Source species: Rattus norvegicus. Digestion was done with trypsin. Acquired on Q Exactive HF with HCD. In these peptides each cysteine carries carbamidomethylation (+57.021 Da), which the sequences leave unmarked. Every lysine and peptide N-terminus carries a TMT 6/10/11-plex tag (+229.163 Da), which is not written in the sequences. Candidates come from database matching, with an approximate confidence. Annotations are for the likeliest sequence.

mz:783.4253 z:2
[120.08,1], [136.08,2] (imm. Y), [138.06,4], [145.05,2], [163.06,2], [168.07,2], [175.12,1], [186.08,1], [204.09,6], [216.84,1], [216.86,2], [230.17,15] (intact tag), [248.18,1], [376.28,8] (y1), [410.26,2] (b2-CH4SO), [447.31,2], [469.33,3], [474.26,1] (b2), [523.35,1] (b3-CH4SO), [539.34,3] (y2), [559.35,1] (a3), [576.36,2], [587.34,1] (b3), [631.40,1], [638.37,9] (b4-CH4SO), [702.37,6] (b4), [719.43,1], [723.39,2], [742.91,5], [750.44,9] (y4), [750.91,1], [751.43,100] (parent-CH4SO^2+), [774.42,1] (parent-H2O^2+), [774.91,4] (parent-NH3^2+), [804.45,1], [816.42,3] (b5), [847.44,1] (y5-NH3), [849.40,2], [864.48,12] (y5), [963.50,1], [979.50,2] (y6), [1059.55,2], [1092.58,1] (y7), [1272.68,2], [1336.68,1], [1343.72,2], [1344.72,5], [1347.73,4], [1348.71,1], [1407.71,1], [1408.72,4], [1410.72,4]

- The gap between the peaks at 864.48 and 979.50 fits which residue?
  The match is aspartate (D): gap 115.02, residue mass 115.03.

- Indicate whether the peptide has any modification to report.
  Yes, record oxidation on M2.

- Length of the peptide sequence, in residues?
  Its length is 9 residues.

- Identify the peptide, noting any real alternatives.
  PM[Oxidation]IDNPNYK (fairly confident, 85%); alternatively P[Oxidation]MIDNPNYK (doubtful, 15%)

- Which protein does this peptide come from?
  Calnexin (Canx, P35565), residues 373 to 381.

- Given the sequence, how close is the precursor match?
  m/z calculated: 783.4235. Resulting error: +2.3 ppm.

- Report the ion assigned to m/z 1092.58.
  Ion y7 is the peak at m/z 1092.58: the last 7 residues (IDNPNYK), charge 1+.

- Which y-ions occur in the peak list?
  y1, y2, y4, y5, y6 and y7.